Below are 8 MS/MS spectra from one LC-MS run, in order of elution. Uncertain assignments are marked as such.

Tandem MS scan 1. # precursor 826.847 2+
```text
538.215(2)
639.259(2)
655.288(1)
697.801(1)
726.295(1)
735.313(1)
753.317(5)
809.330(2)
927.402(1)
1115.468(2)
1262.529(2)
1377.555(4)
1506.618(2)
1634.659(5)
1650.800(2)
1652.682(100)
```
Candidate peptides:
#1 GQHGSTSGQSSTFDQE 0.90
Calculated monoisotopic mass: 1651.6710 Da | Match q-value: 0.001 | Protein match: Hornerin (HRNR, Q86YZ3)
Assignments: 538.22 is y4, 639.26 is y5, 655.29 is b7, 726.30 is y6, 753.32 is b15++, 927.40 is b10, 1115.47 is b12, 1262.53 is b13, 1377.56 is b14, 1652.68 is p

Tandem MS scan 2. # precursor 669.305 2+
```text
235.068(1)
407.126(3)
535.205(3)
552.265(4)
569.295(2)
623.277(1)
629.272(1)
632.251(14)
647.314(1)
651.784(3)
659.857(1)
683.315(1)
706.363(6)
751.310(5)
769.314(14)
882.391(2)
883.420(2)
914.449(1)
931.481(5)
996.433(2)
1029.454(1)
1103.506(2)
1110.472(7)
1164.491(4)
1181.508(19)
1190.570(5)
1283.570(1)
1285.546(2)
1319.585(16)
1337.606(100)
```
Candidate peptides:
#1 GVANNIHPQN(+0.98)GSE 0.95
Calculated monoisotopic mass: 1336.6008 Da | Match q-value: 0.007 | Protein match: Small ribosomal subunit protein mS31 (mrps-31, Q09261)
Assignments: 535.21 is y5, 552.27 is b11++, 569.30 is b6, 632.25 is y6, 706.36 is b7, 751.31 is y7-H2O, 769.31 is y7, 882.39 is y8, 914.45 is b9-NH3, 931.48 is b9, 996.43 is y9, 1103.51 is b11, 1110.47 is y10, 1164.49 is y11-NH3, 1181.51 is y11, 1190.57 is b12, 1337.61 is p

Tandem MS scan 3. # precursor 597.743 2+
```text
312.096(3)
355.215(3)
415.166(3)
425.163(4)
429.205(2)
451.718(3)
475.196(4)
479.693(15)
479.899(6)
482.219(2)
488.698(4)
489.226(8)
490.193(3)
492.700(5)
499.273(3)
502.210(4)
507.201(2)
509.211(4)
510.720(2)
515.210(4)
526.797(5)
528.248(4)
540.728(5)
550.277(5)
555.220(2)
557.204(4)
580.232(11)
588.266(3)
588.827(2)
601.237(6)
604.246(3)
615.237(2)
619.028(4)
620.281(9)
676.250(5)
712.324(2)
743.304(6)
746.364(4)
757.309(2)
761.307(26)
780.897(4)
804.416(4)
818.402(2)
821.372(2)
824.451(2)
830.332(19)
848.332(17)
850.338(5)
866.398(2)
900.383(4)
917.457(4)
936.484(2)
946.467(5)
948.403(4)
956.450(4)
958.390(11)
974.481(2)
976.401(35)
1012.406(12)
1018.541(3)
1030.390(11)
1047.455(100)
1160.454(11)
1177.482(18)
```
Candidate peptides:
#1 KSEDDWSQAE 0.98
Calculated monoisotopic mass: 1193.4837 Da | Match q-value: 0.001 | Protein match: Uncharacterized protein F54F2.9 (F54F2.9, P34454)
Assignments: 479.69 is b8-H2O++, 488.70 is b8++, 515.21 is b9-H2O++, 743.30 is b6-H2O, 761.31 is b6, 830.33 is b7-H2O, 848.33 is b7, 850.34 is y7, 948.40 is a8, 958.39 is b8-H2O, 976.40 is b8, 1047.46 is b9

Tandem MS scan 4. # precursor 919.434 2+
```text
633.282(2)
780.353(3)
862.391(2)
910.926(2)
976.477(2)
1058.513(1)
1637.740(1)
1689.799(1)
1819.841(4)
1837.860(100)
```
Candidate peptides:
#1 LSTTGGNSGSPVFNEKNE 0.60
Assignments: 633.28 is y5, 780.35 is y6, 862.39 is b10, 910.93 is p-NH3++, 976.48 is y8, 1058.51 is b12, 1637.74 is y16, 1837.86 is p

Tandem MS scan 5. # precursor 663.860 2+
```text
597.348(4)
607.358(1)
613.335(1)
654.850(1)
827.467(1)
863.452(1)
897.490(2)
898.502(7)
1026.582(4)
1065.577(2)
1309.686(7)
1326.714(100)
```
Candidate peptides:
#1 NWKAGLNLPAKD 0.99
Calculated monoisotopic mass: 1325.7092 Da | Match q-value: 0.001 | Protein match: ATP-dependent RNA helicase cgh-1 (cgh-1, Q95YF3)
Assignments: 597.35 is b11++, 654.85 is p-H2O++, 827.47 is y8, 897.49 is b8, 898.50 is y9, 1026.58 is y10, 1065.58 is b10, 1326.71 is p

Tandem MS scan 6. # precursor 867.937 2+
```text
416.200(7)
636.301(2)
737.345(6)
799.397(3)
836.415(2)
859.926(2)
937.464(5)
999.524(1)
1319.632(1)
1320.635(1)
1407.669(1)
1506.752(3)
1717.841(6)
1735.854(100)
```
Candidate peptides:
#1 TQVNQNITVTGYPGDK 0.90
Calculated monoisotopic mass: 1733.8584 Da | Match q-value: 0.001 | Protein match: Glutamyl endopeptidase (sspA, P0C1U8)
Assignments: 636.30 is y6, 737.35 is y7, 836.42 is y8, 937.46 is y9

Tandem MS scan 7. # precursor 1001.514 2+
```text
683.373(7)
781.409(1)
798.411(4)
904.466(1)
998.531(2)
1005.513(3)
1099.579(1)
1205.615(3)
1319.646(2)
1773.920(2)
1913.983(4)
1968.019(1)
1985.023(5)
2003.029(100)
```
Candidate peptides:
#1 TQVNQNITVTGYPGDKPVA 0.60
Assignments: 683.37 is y7, 798.41 is b7, 998.53 is b9, 1099.58 is b10, 1319.65 is b12

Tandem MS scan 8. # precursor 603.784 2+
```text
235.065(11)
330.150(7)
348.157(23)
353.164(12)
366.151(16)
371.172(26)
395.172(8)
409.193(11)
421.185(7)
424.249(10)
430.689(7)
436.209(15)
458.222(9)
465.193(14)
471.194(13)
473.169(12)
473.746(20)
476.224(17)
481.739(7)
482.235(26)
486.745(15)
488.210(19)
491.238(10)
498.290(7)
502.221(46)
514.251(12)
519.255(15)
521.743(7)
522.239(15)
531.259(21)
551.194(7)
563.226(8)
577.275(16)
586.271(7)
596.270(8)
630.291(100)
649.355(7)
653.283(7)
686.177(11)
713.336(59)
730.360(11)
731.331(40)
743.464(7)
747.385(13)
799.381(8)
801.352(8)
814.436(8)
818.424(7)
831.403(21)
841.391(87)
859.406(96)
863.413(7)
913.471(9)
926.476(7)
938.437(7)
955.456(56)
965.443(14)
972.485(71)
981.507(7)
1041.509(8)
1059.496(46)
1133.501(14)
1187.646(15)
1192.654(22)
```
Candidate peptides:
#1 (+42.01)-LSQMQTQISE 0.80
Assignments: 458.22 is y4-H2O, 476.22 is y4, 502.22 is b4, 577.28 is y5, 630.29 is b5, 713.34 is b6-H2O, 731.33 is b6, 831.40 is a7, 841.39 is b7-H2O, 859.41 is b7, 955.46 is b8-NH3, 972.49 is b8, 1041.51 is b9-H2O, 1059.50 is b9

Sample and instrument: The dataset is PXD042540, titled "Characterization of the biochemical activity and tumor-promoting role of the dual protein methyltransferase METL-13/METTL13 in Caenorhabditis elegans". Sample organism: Caenorhabditis elegans. The peptides result from digestion with Glu-C.